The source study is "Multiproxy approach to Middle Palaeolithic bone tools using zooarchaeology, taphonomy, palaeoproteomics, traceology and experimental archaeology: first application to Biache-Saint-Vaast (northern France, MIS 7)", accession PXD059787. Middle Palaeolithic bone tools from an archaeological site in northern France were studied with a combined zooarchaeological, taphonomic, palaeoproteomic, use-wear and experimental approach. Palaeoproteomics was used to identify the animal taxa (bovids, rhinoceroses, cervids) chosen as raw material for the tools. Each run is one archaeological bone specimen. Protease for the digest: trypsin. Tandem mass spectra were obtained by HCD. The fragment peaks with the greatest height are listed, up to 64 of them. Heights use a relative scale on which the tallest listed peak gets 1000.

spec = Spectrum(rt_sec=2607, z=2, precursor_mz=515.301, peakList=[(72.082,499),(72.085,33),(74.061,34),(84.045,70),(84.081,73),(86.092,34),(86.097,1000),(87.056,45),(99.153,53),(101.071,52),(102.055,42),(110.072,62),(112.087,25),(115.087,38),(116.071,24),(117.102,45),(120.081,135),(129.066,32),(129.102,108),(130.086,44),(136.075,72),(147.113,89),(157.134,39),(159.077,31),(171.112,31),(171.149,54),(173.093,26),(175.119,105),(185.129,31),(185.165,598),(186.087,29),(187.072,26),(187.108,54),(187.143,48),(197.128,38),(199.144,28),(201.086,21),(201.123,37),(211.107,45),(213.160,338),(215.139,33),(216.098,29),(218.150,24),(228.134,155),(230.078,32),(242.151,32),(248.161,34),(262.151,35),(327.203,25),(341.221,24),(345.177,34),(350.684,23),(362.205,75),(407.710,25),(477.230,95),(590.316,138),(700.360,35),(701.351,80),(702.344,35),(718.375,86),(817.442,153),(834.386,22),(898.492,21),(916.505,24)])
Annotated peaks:
147.113 y(1) +K
248.161 y(2) +T
362.205 y(3) +N
477.230 y(4) +D
590.316 y(5) +I
718.375 y(6) +Q
817.442 y(7) +V
916.505 y(8) +V
213.160 b(2) +IV
129.102 y(1)-H2O
130.086 y(1)-NH3
345.177 y(3)-NH3
700.360 y(6)-H2O
701.351 y(6)-NH3
350.684 y(6)-H2O^2
898.492 y(8)-H2O
185.165 a(2)
171.149 internal-VV-CO
199.144 internal-VV
216.098 internal-NT
228.134 internal-VQ
230.078 internal-DN
242.151 internal-QI
327.203 internal-VVQ
341.221 internal-VQI
72.082 imm(V)
74.061 imm(T)
84.045 imm(Q-NH3)
84.081 imm(K-NH3)
86.097 imm(L/I)
87.056 imm(N)
101.071 imm(Q)
Proposed peptide: IVVQIDNTK, secure
Modifications: none
Theoretical neutral mass: 1028.5866 Da
Matched intensity: 76%
Backbone bonds with an ion: 8 of 8
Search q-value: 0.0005